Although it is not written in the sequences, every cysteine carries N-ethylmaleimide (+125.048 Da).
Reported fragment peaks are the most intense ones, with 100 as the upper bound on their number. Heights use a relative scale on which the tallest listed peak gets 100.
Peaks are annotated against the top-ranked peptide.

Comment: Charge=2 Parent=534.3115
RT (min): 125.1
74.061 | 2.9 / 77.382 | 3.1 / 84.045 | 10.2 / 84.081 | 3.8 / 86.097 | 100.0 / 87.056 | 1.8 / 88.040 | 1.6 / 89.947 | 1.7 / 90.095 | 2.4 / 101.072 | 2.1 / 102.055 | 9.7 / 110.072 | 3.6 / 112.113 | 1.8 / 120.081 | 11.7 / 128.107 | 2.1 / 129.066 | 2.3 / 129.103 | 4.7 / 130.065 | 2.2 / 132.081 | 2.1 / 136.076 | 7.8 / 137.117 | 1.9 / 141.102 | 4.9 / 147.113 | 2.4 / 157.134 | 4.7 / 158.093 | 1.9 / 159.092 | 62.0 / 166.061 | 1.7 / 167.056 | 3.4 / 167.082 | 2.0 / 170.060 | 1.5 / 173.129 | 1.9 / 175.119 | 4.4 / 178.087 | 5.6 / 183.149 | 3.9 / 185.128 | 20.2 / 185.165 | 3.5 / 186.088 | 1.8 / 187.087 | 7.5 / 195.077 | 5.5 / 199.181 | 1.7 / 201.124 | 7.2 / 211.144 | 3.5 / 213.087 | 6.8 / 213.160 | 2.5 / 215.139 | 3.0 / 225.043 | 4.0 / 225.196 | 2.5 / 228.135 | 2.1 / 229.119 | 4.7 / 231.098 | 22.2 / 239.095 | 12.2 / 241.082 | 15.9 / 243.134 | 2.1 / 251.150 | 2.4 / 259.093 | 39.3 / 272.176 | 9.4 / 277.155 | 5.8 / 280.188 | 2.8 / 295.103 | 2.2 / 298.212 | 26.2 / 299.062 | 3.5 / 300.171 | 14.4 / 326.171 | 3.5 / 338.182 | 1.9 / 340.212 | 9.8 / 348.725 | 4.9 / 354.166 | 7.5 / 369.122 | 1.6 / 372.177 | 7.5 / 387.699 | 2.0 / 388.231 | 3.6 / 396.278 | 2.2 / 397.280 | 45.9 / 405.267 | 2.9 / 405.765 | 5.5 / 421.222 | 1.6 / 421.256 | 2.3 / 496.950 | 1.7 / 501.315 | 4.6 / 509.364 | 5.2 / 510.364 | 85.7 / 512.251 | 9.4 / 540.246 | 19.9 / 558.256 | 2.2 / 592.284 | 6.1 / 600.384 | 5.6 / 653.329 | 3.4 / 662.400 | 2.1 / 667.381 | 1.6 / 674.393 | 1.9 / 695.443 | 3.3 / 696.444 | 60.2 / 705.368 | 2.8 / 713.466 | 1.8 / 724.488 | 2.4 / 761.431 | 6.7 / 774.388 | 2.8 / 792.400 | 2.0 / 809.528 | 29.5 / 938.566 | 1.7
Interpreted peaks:
imm. E-H2O: 84.045
imm. L/I: 86.097
a1: 102.055
imm. W: 159.092
y1: 185.128
int. LV-CO: 185.165
int. LV: 213.160
int. EL-CO: 215.139
a2: 231.098
b2-H2O: 241.082
int. EL: 243.134
b2: 259.093
int. LW-CO: 272.176
y2: 298.212
int. LW: 300.171
y5-NH3²⁺: 340.212
y5²⁺: 348.725
b3-H2O: 354.166
b3: 372.177
y3: 397.280
y6²⁺: 405.267
y4: 510.364
b4-H2O: 540.246
b4: 558.256
b5-H2O: 653.329
y5: 696.444
y6: 809.528
y7: 938.566
Match: EELWLVLR[Label:13C(6)15N(4)], 0.99
Modified residues: a heavy SILAC label on R8
Formula: C44[13C]6H80N8[15N]4O13
Calculated monoisotopic mass: 1066.6050 Da
Error: +3.2 ppm
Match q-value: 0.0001
Taxon: Drosophila melanogaster
Order not fixed by the main ion series: none

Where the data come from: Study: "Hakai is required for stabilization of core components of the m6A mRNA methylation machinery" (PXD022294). The sample is from Drosophila melanogaster. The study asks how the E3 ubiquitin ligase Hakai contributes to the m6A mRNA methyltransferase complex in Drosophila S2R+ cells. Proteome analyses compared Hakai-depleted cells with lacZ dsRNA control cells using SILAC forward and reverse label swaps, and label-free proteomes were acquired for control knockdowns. The protease used was trypsin. The instrument was Q Exactive Plus, and the fragmentation method was HCD.